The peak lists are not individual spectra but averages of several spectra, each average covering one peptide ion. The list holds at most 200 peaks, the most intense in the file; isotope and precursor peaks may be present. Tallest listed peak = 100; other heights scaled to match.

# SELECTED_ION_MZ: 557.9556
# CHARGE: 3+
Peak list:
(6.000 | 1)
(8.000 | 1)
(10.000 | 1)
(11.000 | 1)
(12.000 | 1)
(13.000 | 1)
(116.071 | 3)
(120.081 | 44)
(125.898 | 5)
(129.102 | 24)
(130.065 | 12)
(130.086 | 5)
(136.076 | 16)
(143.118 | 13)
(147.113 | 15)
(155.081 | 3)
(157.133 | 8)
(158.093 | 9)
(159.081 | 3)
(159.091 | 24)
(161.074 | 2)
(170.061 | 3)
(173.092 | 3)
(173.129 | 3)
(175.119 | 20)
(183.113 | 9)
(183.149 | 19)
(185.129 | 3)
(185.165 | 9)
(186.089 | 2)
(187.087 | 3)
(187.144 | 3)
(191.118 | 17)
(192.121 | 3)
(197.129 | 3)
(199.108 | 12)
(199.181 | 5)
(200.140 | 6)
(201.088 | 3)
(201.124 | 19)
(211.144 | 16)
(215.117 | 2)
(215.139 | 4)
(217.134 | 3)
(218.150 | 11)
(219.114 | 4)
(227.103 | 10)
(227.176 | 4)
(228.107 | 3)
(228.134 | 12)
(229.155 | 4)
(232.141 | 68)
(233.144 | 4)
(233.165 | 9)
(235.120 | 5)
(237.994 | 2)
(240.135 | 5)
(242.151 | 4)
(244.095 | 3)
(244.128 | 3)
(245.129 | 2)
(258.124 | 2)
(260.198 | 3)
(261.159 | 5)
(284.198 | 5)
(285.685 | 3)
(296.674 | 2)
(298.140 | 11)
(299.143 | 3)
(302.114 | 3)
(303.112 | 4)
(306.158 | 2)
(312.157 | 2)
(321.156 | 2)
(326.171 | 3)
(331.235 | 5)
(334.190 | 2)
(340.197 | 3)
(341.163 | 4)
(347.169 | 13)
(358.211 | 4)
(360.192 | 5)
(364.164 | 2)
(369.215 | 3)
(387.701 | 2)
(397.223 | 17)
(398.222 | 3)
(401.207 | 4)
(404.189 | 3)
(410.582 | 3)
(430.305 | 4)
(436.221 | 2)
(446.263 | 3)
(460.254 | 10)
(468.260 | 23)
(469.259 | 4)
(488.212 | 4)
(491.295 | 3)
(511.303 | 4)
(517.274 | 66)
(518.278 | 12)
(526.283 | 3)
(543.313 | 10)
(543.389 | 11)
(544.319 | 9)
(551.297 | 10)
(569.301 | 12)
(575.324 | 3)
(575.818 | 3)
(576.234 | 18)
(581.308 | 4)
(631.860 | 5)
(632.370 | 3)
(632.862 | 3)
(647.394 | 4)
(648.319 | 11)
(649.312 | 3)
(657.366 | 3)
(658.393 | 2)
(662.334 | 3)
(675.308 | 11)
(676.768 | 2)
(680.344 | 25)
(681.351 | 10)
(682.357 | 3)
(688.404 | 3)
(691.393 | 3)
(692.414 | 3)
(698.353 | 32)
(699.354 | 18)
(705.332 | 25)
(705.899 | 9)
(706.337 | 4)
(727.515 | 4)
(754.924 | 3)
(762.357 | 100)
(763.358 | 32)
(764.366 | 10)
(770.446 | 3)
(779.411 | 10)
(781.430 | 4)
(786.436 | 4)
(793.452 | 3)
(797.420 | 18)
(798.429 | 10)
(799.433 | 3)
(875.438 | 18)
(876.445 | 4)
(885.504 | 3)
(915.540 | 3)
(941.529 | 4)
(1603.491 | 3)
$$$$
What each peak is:
- 175.119: y1
- 232.141: y2
- 347.169: y3
- 460.254: y4
- 517.274: y5
- 648.319: y6
- 705.332: y7
- 762.357: y8
- 875.438: y9
- 211.144: b2
- 397.223: b3
- 468.260: b4
- 569.301: b5
- 698.353: b6
- 797.420: b7
- 158.093: y1-NH3
- 215.117: y2-NH3
- 551.297: b5-H2O
- 680.344: b6-H2O
- 779.411: b7-H2O
- 183.149: a2
- 155.081: internal-AT-H2O
- 173.092: internal-AT
- 228.134: internal-IGG
- 258.124: internal-WA
- 303.112: internal-GGMG
- 401.207: internal-ATEV
- 488.212: internal-WATE
- 159.091: W immonium
- 233.144: y2 isotope
- 398.222: b3 isotope
- 469.259: b4 isotope
- 518.278: y5 isotope
- 649.312: y6 isotope
- 681.351: b6-H2O isotope
- 682.357: b6-H2O 2nd isotope
- 699.354: b6 isotope
- 706.337: y7 isotope
- 763.358: y8 isotope
- 764.366: y8 2nd isotope
- 798.429: b7 isotope
- 799.433: b7 2nd isotope
- 876.445: y9 isotope
Assignment: PIWATEVIGGMGLDGR
Assignment confidence: 0.99
Next best: nothing close
Matched intensity: 55%
Residues the ladder does not order: P1-I2

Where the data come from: Derived from Escherichia coli. Dissociation method: HCD.